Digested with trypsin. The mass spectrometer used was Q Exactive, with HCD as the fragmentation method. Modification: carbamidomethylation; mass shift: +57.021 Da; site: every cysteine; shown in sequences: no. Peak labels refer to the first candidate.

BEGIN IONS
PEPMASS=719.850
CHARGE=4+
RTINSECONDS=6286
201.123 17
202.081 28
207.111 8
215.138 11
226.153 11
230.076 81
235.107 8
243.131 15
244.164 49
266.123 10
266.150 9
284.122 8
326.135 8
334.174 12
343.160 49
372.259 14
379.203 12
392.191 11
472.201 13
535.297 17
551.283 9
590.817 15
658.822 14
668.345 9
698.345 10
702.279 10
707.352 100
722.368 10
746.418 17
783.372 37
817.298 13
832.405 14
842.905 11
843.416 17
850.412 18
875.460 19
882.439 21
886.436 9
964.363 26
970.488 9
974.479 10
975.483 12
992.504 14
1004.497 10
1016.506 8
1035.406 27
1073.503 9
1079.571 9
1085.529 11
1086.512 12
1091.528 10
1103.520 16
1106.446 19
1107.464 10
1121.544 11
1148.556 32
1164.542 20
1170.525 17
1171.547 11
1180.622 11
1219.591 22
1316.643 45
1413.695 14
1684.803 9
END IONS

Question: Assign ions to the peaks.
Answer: a2 (202.081) | int IE-28 (215.138) | y2-18 (226.153) | b2 (230.076) | int IE (243.131) | y2 (244.164) | int HQ (266.123) | int PPA (266.150) | b3-17 (326.135) | b3 (343.160) | y3 (372.259) | b4 (472.201) | y12^2 (658.822) | y13-18^2 (698.345) | y13^2 (707.352) | y6 (746.418) | y16^2 (842.905) | y7 (875.460) | y8 (1004.497) | y9 (1091.528) | y10 (1148.556) | y11 (1219.591) | y12 (1316.643) | y13 (1413.695) | y16 (1684.803)

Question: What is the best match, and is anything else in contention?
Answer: NDIEWGVLHQPSSPPAGSEESTWKPK [firm]

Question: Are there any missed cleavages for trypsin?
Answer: None present.